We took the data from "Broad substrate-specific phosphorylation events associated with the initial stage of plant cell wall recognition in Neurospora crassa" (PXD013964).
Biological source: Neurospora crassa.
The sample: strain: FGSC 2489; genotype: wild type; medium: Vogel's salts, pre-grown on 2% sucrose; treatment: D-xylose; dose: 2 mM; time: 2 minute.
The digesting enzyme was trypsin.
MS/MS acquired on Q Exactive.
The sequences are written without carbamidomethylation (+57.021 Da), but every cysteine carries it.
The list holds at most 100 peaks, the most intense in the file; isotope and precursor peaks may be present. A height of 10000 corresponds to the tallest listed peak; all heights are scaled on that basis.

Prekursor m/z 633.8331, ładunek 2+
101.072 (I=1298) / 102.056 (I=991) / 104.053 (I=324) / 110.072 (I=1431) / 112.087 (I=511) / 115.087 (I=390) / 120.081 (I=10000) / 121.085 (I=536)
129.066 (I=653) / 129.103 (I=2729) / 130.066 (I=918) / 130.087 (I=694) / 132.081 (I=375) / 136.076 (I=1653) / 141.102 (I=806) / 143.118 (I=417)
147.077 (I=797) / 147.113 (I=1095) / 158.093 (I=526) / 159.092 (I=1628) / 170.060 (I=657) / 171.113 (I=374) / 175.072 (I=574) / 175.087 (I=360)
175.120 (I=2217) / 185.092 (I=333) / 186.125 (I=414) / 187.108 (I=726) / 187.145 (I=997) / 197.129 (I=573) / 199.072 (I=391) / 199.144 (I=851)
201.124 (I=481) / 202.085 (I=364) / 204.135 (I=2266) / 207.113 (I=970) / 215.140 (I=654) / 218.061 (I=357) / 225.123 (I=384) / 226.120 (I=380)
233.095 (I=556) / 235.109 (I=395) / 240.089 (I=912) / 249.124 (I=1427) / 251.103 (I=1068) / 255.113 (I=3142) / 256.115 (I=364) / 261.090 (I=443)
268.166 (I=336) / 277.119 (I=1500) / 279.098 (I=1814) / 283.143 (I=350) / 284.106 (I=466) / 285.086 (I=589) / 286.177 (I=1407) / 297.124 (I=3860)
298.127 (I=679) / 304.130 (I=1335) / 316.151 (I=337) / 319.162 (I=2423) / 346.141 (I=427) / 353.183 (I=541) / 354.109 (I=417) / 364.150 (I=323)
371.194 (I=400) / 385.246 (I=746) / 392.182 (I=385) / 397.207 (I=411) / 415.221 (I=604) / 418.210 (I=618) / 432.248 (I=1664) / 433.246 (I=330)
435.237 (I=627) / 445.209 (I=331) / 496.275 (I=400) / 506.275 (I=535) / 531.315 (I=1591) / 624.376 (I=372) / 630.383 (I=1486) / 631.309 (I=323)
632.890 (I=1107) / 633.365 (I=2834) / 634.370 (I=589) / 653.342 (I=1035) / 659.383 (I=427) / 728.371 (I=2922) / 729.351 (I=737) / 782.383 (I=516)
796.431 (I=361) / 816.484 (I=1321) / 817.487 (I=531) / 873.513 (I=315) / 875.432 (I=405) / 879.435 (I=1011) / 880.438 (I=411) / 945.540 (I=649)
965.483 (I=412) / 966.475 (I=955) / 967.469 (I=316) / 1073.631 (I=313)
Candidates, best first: {"SSFESVVVIDGK": "high, 99%"}
Modifications: none
Precursor error: +1.0 ppm
Backbone bonds with an ion: 8 of 11
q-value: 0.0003
Precursor neutral mass: 1265.652 Da
Marked peaks: [(147.113, "y1"), (204.135, "y2"), (319.162, "y3"), (432.248, "y4"), (531.315, "y5"), (630.383, "y6"), (816.484, "y8"), (175.072, "b2"), (129.103, "y1-H2O"), (130.087, "y1-NH3"), (186.125, "y2-H2O"), (187.108, "y2-NH3"), (415.221, "y4-NH3"), (304.130, "b3-H2O"), (147.077, "a2"), (268.166, "SVV-H2O internal"), (286.177, "SVV internal"), (316.151, "ESV internal"), (346.141, "SFE-H2O internal"), (364.150, "SFE internal"), (385.246, "SVVV internal"), (102.056, "immonium E"), (120.081, "immonium F"), (121.085, "immonium F M+1"), (817.487, "y8 M+1")]